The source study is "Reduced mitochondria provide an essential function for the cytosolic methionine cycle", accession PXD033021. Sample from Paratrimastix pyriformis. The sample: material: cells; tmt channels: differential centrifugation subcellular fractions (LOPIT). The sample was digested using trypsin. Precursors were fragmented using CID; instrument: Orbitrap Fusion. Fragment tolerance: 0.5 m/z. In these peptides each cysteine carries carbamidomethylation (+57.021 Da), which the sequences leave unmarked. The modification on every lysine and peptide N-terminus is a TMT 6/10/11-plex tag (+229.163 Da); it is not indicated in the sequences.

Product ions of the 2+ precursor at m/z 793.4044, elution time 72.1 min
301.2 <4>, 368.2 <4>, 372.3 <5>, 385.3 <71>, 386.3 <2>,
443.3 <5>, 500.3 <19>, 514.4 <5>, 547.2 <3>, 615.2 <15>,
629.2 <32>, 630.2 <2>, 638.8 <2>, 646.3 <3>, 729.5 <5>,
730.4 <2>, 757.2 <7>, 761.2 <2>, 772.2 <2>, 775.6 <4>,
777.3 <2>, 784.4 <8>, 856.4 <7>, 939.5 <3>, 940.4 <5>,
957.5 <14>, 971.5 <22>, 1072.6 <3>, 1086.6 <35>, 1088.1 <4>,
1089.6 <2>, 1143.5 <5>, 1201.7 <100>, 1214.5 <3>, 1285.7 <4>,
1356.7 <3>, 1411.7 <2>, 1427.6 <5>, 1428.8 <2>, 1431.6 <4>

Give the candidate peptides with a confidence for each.
AAAADQVDDDPLR
P(correct): 99%

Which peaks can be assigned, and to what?
385.3 -> y3 +PLR | 500.3 -> y4 +D | 615.2 -> y5 +D | 957.5 -> y8 +QVD | 1143.5 -> y10 +AD | 1214.5 -> y11 +A | 1285.7 -> y12 +A | 301.2 -> b1 +A | 372.3 -> b2 +A | 443.3 -> b3 +A | 514.4 -> b4 +A | 629.2 -> b5 +D | 757.2 -> b6 +Q | 856.4 -> b7 +V | 971.5 -> b8 +D | 1086.6 -> b9 +D | 1201.7 -> b10 +D | 1411.7 -> b12 +PL | 368.2 -> y3-NH3 | 939.5 -> y8-H2O | 940.4 -> y8-NH3 | 729.5 -> a6 | 784.4 -> p-H2O++ | 386.3 -> y3 13C | 630.2 -> b5 13C

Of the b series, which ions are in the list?
b1, b2, b3, b4, b5, b6, b7, b8, b9, b10 and b12.

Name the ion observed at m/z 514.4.
m/z 514.4 corresponds to b4, i.e. the first 4 residues (AAAA), charge 1+.

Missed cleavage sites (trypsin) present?
There are none.

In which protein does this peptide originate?
tRNA-dihydrouridine(47) synthase [NAD(P)(+)] (PAPYR_9783, A0ABQ8UD54), residues 576 to 588.